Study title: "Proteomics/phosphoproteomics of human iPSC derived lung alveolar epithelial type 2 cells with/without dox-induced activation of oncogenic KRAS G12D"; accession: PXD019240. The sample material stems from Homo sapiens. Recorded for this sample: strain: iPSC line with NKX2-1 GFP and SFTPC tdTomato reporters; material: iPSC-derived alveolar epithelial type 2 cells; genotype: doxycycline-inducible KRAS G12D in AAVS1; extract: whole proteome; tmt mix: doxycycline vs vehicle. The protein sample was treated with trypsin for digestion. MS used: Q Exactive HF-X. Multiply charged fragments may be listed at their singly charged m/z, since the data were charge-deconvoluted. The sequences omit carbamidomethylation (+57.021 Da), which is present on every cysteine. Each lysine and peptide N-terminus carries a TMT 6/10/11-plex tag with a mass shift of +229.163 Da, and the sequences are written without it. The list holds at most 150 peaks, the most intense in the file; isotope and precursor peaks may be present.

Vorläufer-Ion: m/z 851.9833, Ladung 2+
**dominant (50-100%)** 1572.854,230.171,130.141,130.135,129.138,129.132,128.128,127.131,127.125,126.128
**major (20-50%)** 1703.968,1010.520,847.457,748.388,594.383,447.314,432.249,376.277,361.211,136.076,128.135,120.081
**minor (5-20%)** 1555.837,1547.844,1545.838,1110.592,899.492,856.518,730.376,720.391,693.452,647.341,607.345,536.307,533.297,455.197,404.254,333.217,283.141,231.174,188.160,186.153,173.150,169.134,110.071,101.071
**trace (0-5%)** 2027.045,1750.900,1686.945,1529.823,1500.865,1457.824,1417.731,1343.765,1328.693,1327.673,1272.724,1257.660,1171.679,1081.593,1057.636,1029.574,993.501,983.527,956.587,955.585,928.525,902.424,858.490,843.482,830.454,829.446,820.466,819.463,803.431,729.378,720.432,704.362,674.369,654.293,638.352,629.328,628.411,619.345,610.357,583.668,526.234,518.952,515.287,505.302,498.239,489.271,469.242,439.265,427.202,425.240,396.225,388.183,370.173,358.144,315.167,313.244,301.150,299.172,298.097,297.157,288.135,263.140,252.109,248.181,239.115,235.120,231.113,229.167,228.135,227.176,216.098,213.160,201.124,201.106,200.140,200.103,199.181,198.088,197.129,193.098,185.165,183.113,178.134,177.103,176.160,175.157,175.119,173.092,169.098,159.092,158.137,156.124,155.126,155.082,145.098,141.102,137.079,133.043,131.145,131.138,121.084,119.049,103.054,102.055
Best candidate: MATNTVYVFAK
Confidence: near certain
Chemical formula: C73[13C]8H129N15[15N]2O20S
Error: -0.5 ppm
Backbone bonds with an ion: 10 of 10
Stretches of unproven order: none
What each peak is: 120.081 = immonium F; 121.084 = immonium F 13C; 126.128 = reporter ion; 127.125 = reporter ion; 127.131 = reporter ion; 128.128 = reporter ion; 128.135 = reporter ion; 129.132 = reporter ion; 129.138 = reporter ion; 130.135 = reporter ion; 130.141 = reporter ion; 131.138 = reporter ion; 131.145 = reporter ion; 136.076 = immonium Y; 137.079 = immonium Y 13C; 145.098 = internal-AT-CO; 155.082 = internal-AT-H2O; 173.092 = internal-AT; 183.113 = internal-TV-H2O; 198.088 = internal-TN-H2O; 201.124 = internal-TV; 216.098 = internal-TN; 230.171 = tag ion; 231.174 = tag ion 13C; 263.140 = internal-VY; 297.157 = internal-NTV-H2O; 315.167 = internal-NTV; 333.217 = a1; 361.211 = b1; 376.277 = y1; 388.183 = internal-ATNT; 404.254 = a2; 432.249 = b2; 447.314 = y2; 505.302 = a3; 515.287 = b3-H2O; 533.297 = b3; 594.383 = y3; 619.345 = a4; 629.328 = b4-H2O; 647.341 = b4; 693.452 = y4; 720.391 = a5; 730.376 = b5-H2O; 748.388 = b5; 819.463 = a6; 829.446 = b6-H2O; 830.454 = b6-H2O 13C; 847.457 = b6; 856.518 = y5; 955.585 = y6; 993.501 = b7-NH3; 1010.520 = b7